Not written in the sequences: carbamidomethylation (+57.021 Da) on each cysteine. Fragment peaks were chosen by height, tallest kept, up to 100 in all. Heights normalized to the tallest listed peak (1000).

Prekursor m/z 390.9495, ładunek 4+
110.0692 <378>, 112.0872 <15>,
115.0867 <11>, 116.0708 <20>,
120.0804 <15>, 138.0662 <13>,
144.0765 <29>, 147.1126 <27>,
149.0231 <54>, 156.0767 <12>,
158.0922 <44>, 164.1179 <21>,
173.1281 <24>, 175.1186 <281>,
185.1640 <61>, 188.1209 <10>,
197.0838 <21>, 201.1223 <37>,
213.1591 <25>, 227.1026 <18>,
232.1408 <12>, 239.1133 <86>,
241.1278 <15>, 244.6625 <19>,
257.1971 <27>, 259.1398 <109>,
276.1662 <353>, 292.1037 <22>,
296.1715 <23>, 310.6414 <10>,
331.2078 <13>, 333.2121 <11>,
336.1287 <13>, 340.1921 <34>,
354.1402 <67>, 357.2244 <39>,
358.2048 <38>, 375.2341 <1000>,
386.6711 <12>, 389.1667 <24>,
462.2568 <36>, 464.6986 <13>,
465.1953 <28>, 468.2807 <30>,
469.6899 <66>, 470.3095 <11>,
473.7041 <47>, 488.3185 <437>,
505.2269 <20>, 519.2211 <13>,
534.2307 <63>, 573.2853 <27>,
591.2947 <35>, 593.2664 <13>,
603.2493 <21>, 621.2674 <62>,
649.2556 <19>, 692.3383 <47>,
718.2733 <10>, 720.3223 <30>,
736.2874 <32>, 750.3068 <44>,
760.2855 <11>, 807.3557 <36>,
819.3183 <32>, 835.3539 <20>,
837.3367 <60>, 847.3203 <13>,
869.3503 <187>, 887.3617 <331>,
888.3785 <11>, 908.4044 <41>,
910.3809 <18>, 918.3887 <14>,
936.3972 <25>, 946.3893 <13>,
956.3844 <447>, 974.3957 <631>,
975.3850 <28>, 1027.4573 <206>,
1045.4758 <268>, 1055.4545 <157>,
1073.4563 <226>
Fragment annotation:
- y(1), 175.1186
- y(2), 276.1662
- y(3), 375.2341
- y(3)^2, 188.1209
- y(4), 488.3185
- y(4)^2, 244.6625
- b(2), 239.1133
- b(3), 354.1402
- b(6)^2, 386.6711
- b(7), 887.3617
- b(8), 974.3957
- b(9), 1073.4563
- y(1)-NH3, 158.0922
- y(2)-NH3, 259.1398
- y(3)-H2O, 357.2244
- y(3)-NH3, 358.2048
- y(4)-H2O, 470.3095
- b(3)-H2O, 336.1287
- b(7)-H2O, 869.3503
- b(8)-H2O, 956.3844
- b(9)-H2O, 1055.4545
- int. VT-CO, 173.1281
- int. VI-CO, 185.1640
- int. VT, 201.1223
- int. VI, 213.1591
- int. DFRD, 534.2307
- imm H, 110.0692
- imm R-NH3, 112.0872
- imm F, 120.0804
Suggested sequence: HTDFRDDSVIVTR
ID confidence: 0.99
PTMs: none
Monoisotopic mass: 1559.7692 Da
Precursor error: -0.2 ppm
Matched intensity: 74%
Cleavages seen: 9 of 12
Protein: Amine oxidase (SMACR_00731, A0A8S9A3S4)
Protein's organism: Sordaria macrospora
Precursor neutral mass: 1559.769 Da
Order not fixed by the main ion series: H1-T2, F4-D6

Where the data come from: The biological source of the sample is Sordaria macrospora. Sample details: strain: R19027 (wild type); genotype: wild type; genome: PRJNA391581; material: mycelium; time: 7 days; medium: BMM liquid medium; method: trypsin digestion, pH 8. The enzyme used for digestion was trypsin.